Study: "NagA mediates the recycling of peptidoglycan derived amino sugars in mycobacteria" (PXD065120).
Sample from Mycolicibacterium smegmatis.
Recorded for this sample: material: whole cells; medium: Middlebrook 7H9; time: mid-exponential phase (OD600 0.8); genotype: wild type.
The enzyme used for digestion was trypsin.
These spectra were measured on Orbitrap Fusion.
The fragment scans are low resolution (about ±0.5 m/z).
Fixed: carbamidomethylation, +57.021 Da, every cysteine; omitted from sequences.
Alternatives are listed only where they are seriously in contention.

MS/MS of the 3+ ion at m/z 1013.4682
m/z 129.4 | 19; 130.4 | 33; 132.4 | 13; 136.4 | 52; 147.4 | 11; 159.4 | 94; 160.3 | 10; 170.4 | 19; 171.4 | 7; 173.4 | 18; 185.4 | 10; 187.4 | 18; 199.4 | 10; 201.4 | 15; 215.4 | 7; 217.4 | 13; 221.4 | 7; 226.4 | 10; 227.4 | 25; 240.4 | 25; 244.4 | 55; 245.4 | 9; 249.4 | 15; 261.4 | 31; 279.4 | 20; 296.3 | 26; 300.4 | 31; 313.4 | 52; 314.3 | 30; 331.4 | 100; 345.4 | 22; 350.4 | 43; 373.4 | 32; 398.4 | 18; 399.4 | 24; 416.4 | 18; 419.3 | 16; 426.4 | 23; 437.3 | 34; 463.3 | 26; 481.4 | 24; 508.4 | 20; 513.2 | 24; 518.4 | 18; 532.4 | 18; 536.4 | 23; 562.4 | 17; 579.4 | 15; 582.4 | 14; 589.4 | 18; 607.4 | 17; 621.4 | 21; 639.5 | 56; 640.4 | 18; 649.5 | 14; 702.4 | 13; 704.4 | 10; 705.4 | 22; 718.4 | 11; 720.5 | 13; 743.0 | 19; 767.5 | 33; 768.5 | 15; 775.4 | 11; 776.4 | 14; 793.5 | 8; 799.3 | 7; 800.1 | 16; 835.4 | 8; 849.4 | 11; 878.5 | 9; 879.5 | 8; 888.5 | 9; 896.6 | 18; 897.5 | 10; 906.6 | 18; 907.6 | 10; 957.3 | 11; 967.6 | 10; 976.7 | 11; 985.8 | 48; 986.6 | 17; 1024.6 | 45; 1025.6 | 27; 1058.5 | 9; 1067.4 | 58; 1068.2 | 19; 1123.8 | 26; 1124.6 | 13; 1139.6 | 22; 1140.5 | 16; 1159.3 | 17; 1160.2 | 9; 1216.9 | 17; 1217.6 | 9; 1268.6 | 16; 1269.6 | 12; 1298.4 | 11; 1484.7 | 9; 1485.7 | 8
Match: WGSLYDALYGTDVISEEDGAEKGTGYNK - 0.99
PTMs: none; Formula: C134H196N32O49; Error: -0.0 ppm; Share of listed intensity explained: 54%; Bond coverage: 22 of 27; Measured neutral mass: 3037.383 Da; Residues the ladder does not order: W1-G2, T11-V13, S15-E16, G25-Y26
Assigned peaks: 136.4 = Y immonium, 147.4 = y1, 159.4 = W immonium, 244.4 = b2, 261.4 = y2, 313.4 = b3-H2O, 331.4 = b3, 426.4 = b4-H2O, 463.3 = y4-H2O, 481.4 = y4, 582.4 = y5, 589.4 = b5-H2O, 607.4 = b5, 621.4 = y6-H2O, 639.5 = y6, 640.4 = y6 13C, 704.4 = b6-H2O, 743.0 = y14(2+), 767.5 = y7, 768.5 = y7 13C, 775.4 = b7-H2O, 793.5 = b7, 799.3 = y15(2+), 878.5 = y8-H2O or a8, 888.5 = b8-H2O, 896.6 = y8, 897.5 = y8 13C, 906.6 = b8 or y17(2+), 957.3 = y18(2+), 967.6 = y9, 985.8 = y19(2+), 1024.6 = y10, 1025.6 = y10 13C, 1067.4 = y20(2+), 1123.8 = y21(2+), 1139.6 = y11, 1140.5 = y11 13C, 1159.3 = y22(2+), 1216.9 = y23(2+), 1268.6 = y12, 1269.6 = y12 13C, 1298.4 = y24(2+), 1484.7 = y14, 1485.7 = y14 13C